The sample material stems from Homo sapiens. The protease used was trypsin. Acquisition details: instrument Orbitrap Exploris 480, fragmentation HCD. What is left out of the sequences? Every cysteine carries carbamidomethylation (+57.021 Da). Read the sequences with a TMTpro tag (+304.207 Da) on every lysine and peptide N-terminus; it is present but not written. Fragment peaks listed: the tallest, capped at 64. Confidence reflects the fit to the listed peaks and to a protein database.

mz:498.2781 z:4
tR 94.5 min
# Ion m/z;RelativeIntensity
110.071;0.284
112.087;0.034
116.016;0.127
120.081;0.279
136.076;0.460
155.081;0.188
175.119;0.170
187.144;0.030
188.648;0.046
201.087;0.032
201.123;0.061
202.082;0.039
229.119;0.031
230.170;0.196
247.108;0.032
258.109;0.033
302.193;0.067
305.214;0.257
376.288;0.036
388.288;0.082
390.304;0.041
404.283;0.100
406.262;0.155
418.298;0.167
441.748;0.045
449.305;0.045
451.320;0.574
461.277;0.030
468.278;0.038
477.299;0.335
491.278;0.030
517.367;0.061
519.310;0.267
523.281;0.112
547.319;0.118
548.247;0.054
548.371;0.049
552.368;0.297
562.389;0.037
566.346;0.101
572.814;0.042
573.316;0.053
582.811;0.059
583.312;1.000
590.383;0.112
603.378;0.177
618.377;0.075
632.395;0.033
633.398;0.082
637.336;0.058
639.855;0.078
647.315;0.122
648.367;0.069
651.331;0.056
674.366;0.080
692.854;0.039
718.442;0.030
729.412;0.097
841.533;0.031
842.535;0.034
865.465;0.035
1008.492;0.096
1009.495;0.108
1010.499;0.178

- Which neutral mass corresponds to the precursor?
  1989.083 Da, the result of (m/z minus 1.00728) times 4.

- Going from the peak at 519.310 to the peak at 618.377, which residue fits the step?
  Peak-to-peak difference 99.067; matches valine (V), residue mass 99.068.

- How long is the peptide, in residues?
  11 residues long.

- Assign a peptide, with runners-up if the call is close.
  VDVFREDLCTK 0.99

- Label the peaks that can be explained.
  112.087 R-NH3 immonium, 120.081 F immonium, 305.214 tag ion, 376.288 a1, 404.283 b1, 451.320 y1, 461.277 b5(2+), 519.310 b2, 548.247 int FRED, 552.368 y2, 583.312 b7(2+), 590.383 a3, 618.377 b3, 639.855 b8(2+)

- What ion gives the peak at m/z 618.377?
  m/z 618.377, ion b3, the first 3 residues (VDV), charge 1+.

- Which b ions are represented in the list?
  b1, b2, b3, b5, b7 and b8.